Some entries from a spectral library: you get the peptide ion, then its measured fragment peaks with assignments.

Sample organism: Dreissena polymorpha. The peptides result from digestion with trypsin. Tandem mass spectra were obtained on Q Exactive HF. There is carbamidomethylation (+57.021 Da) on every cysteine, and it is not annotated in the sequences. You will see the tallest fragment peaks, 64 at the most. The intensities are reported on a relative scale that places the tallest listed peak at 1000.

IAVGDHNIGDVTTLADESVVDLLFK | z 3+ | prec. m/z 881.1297
mz:185.092 int:275
mz:185.128 int:331 b2
mz:187.144 int:333 int(TL-CO)
mz:201.123 int:332 int(VT)
mz:213.086 int:81
mz:215.139 int:158 int(TL)
mz:221.129 int:141
mz:229.119 int:105 int(DL)
mz:245.077 int:124 int(DE)
mz:294.180 int:427 y2
mz:298.176 int:102
mz:300.155 int:85 int(LAD)
mz:344.145 int:304
mz:365.140 int:98
mz:401.202 int:89 int(TLAD)
mz:407.266 int:287 y3
mz:413.163 int:111
mz:496.742 int:358 b10^2
mz:512.229 int:140
mz:520.351 int:159 y4
mz:532.279 int:124
mz:537.240 int:94
mz:546.269 int:137 b11^2
mz:587.806 int:94 b12-H2O^2
mz:625.313 int:91
mz:629.312 int:124
mz:635.378 int:333 y5
mz:638.321 int:283 b13-H2O^2
mz:709.283 int:85
mz:734.444 int:448 y6
mz:808.359 int:298
mz:820.426 int:320 b8
mz:833.505 int:114 y7
mz:866.396 int:138
mz:879.414 int:120
mz:891.393 int:104
mz:920.540 int:335 y8
mz:992.475 int:1000 b10
mz:1050.595 int:98
mz:1091.553 int:587 b11
mz:1148.584 int:99
mz:1164.623 int:597 y10
mz:1165.606 int:315 b23-H2O^2
mz:1174.585 int:127 b23^2
mz:1192.584 int:106 b12
mz:1235.652 int:673 y11
mz:1236.640 int:150
mz:1257.592 int:113
mz:1275.630 int:371 b13-H2O
mz:1294.644 int:105
Assignment confidence: 99%

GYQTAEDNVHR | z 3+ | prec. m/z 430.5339
mz:98.985 int:1000
mz:101.071 int:152 imm. Q
mz:102.055 int:92 imm. E
mz:110.072 int:186 imm. H
mz:116.017 int:26
mz:129.102 int:316
mz:136.076 int:694 imm. Y
mz:140.071 int:32
mz:145.097 int:128
mz:147.113 int:25
mz:149.045 int:40
mz:157.108 int:23 y1-H2O
mz:158.093 int:36 y1-NH3
mz:158.964 int:126
mz:167.056 int:159
mz:168.056 int:38
mz:172.975 int:27
mz:173.092 int:80
mz:175.119 int:373 y1
mz:184.107 int:31
mz:185.092 int:37
mz:193.097 int:590 a2
mz:201.087 int:30
mz:208.953 int:389
mz:210.950 int:208
mz:212.100 int:29
mz:221.093 int:29 b2
mz:226.117 int:29
mz:238.119 int:47
mz:266.114 int:25
mz:295.152 int:30 y2-NH3
mz:312.176 int:119 y2
mz:318.923 int:30
mz:320.919 int:51
mz:342.018 int:31
mz:344.975 int:264
mz:359.030 int:225
mz:360.028 int:683
mz:361.026 int:273
mz:376.178 int:40 y6-H2O^2
mz:389.253 int:36
mz:390.245 int:30
mz:401.286 int:74
mz:411.246 int:41 y3
mz:412.189 int:28 y7-NH3^2
mz:415.034 int:125
mz:451.956 int:26
mz:460.288 int:125
mz:525.290 int:146 y4
mz:530.330 int:171
mz:531.326 int:30
mz:539.258 int:25
mz:588.346 int:50
mz:640.319 int:172 y5
mz:658.429 int:30
mz:752.336 int:33 y6-NH3
mz:769.360 int:129 y6
mz:840.400 int:37 y7
Assignment confidence: 99%

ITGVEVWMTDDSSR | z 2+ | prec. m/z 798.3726
mz:110.072 int:49
mz:120.081 int:117
mz:126.056 int:28
mz:127.039 int:64
mz:129.102 int:196 int(GV-CO)
mz:136.076 int:45
mz:138.055 int:109
mz:142.123 int:102
mz:157.097 int:96 int(GV)
mz:159.077 int:42 int(TG)
mz:159.092 int:60 imm. W
mz:169.134 int:19
mz:175.118 int:106 y1
mz:183.114 int:17
mz:187.144 int:246 a2
mz:197.129 int:93 b2-H2O
mz:201.123 int:26 int(VE-CO)
mz:204.086 int:22
mz:213.122 int:52
mz:215.139 int:243 b2
mz:229.118 int:108 int(VE)
mz:230.149 int:73
mz:240.133 int:20 int(TGV-H2O)
mz:254.150 int:387 b3-H2O
mz:258.144 int:153 int(TGV)
mz:262.152 int:19 y2
mz:272.160 int:122 b3
mz:286.138 int:106 int(GVE)
mz:326.211 int:17
mz:343.234 int:225 a4
mz:349.183 int:353 y3
mz:359.191 int:22
mz:369.176 int:113
mz:371.228 int:62 b4
mz:383.191 int:22
mz:385.207 int:49 int(GVEV)
mz:387.188 int:254 int(TGVE)
mz:441.234 int:25
mz:455.250 int:23
mz:458.259 int:53
mz:464.210 int:252 y4
mz:468.242 int:29
mz:472.276 int:54 a5
mz:482.260 int:62 b5-H2O
mz:486.257 int:104
mz:487.253 int:17
mz:500.270 int:31 b5
mz:578.308 int:19
mz:579.239 int:73 y5
mz:680.283 int:299 y6
mz:777.427 int:70
mz:786.354 int:19
mz:802.398 int:26
mz:803.393 int:30
mz:811.324 int:512 y7
mz:979.394 int:26 y8-H2O
mz:980.366 int:38
mz:997.403 int:1000 y8
mz:1096.473 int:504 y9
mz:1207.495 int:95 y10-H2O
mz:1225.515 int:537 y10
mz:1324.579 int:23 y11
mz:1381.605 int:263 y12
mz:1482.650 int:70 y13
Assignment confidence: 99%

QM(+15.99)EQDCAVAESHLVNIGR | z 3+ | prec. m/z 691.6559
mz:143.117 int:69
mz:147.113 int:194
mz:159.091 int:79
mz:167.081 int:316
mz:175.119 int:533 y1
mz:178.050 int:112
mz:184.107 int:70
mz:185.093 int:72
mz:185.165 int:247 int(LV-CO)
mz:186.123 int:80
mz:187.144 int:283
mz:195.076 int:614
mz:201.123 int:192
mz:204.134 int:94
mz:207.115 int:69
mz:212.103 int:107 b2-CH4SO
mz:213.159 int:88 int(LV)
mz:225.098 int:74 int(SH)
mz:228.134 int:75 int(NI)
mz:232.140 int:81 y2
mz:240.097 int:208
mz:244.165 int:74
mz:259.074 int:402 b2-NH3
mz:272.171 int:95
mz:276.100 int:69 b2
mz:324.121 int:103
mz:331.144 int:69 int(CAV)
mz:345.225 int:74 y3
mz:347.103 int:89 int(DCA)
mz:388.119 int:94 b3-NH3
mz:404.744 int:281 y7^2
mz:448.258 int:195 y8^2
mz:459.267 int:423 y4
mz:512.781 int:73 y9^2
mz:548.298 int:455 y10^2
mz:558.339 int:677 y5
mz:597.838 int:91 y11^2
mz:626.306 int:308
mz:630.215 int:76 b5-H2O
mz:631.206 int:95 b5-NH3
mz:639.315 int:95
mz:640.308 int:69
mz:648.323 int:331
mz:661.327 int:89
mz:664.317 int:114
mz:670.333 int:90
mz:671.420 int:686 y6
mz:674.328 int:72
mz:676.397 int:78
mz:713.360 int:104 y13^2
mz:753.388 int:213
mz:771.386 int:98
mz:807.368 int:72
mz:808.483 int:329 y7
mz:826.890 int:70
mz:861.284 int:102 b7-H2O
mz:864.401 int:68
mz:868.412 int:257
mz:895.516 int:513 y8
mz:921.407 int:186 b16^2
mz:1024.555 int:484 y9
mz:1095.592 int:1000 y10
mz:1194.663 int:281 y11
mz:1265.701 int:79 y12
Assignment confidence: 99%

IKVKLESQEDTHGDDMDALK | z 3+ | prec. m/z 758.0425
mz:175.119 int:87
mz:197.165 int:215
mz:210.161 int:89
mz:212.939 int:388
mz:213.159 int:86
mz:228.170 int:461 int(KV)
mz:239.115 int:195 int(TH)
mz:242.186 int:866 b2
mz:256.165 int:624
mz:260.196 int:576 y2
mz:286.139 int:84
mz:299.060 int:125
mz:323.244 int:258 b3-H2O
mz:331.234 int:721 y3
mz:341.255 int:738 b3
mz:369.248 int:78
mz:371.230 int:116 int(KLE)
mz:399.223 int:357
mz:446.259 int:276 y4
mz:469.347 int:112 b4
mz:471.299 int:86
mz:498.289 int:205
mz:499.295 int:232
mz:501.224 int:356 y9^2
mz:545.329 int:254
mz:551.749 int:129 y10^2
mz:577.302 int:353 y5
mz:671.205 int:82
mz:692.326 int:203 y6
mz:720.680 int:103
mz:748.845 int:100
mz:749.309 int:87
mz:772.252 int:84
mz:781.328 int:278 y14^2
mz:801.827 int:239
mz:807.353 int:119 y7
mz:836.843 int:230 y15-H2O^2
mz:837.342 int:302 y15-NH3^2
mz:843.284 int:90
mz:845.853 int:191 y15^2
mz:846.344 int:255
mz:850.857 int:118
mz:864.378 int:1000 y8
mz:886.893 int:97
mz:902.388 int:346 y16^2
mz:929.464 int:212
mz:966.437 int:292 y17^2
mz:971.446 int:297 b17^2
mz:993.461 int:224
mz:1001.438 int:306 y9
mz:1006.964 int:238 b18^2
mz:1015.966 int:303 y18^2
mz:1016.483 int:193
mz:1102.487 int:229 y10
mz:1170.657 int:99 b10
mz:1217.501 int:264 y11
mz:1219.521 int:94
mz:1227.479 int:80
mz:1231.420 int:105
mz:1271.698 int:82 b11
mz:1347.541 int:86
mz:1360.444 int:108
mz:1473.531 int:88
mz:1544.572 int:260
Assignment confidence: 99%

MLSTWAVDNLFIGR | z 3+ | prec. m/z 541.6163
mz:112.087 int:24 imm. R-NH3
mz:116.071 int:27
mz:120.081 int:321 imm. F
mz:129.102 int:27
mz:130.065 int:324
mz:132.081 int:29
mz:136.076 int:65
mz:143.117 int:55 int(AV-CO)
mz:158.092 int:87 y1-NH3
mz:159.092 int:245 imm. W
mz:171.075 int:27
mz:171.113 int:27 int(AV)
mz:172.116 int:167
mz:175.119 int:231 y1
mz:185.055 int:22
mz:200.139 int:32
mz:201.123 int:92 int(LS)
mz:204.134 int:30
mz:215.117 int:107 y2-NH3
mz:217.137 int:478 a2
mz:230.076 int:117 int(DN)
mz:232.140 int:298 y2
mz:233.165 int:166 int(LF-CO)
mz:245.132 int:163 b2
mz:258.124 int:60 int(WA)
mz:260.138 int:61 int(TW-CO)
mz:261.159 int:65 int(LF)
mz:286.142 int:22 int(AVD)
mz:288.134 int:33 int(TW)
mz:298.140 int:32
mz:314.154 int:22 b3-H2O
mz:328.198 int:73 y3-NH3
mz:329.143 int:22 int(VDN)
mz:332.162 int:25 b3
mz:343.158 int:35
mz:345.179 int:23
mz:345.224 int:490 y3
mz:357.157 int:75 int(STW-H2O)
mz:359.169 int:30 int(TWA)
mz:375.163 int:59 int(STW)
mz:415.198 int:32 b4-H2O
mz:428.192 int:86
mz:446.204 int:96 int(STWA)
mz:457.255 int:27
mz:466.228 int:24
mz:475.260 int:31
mz:492.293 int:1000 y4
mz:559.229 int:22
mz:591.294 int:24
mz:601.284 int:31 b5-H2O
mz:605.378 int:182 y5
mz:646.306 int:24
mz:654.310 int:28
mz:672.316 int:67 b6-H2O
mz:688.314 int:22
mz:690.328 int:25 b6
mz:702.392 int:80 y6-NH3
mz:719.420 int:272 y6
mz:817.420 int:181 y7-NH3
mz:834.447 int:370 y7
mz:916.484 int:67 y8-NH3
mz:933.525 int:116
mz:1004.557 int:122 y9
mz:1005.539 int:29
Assignment confidence: 99%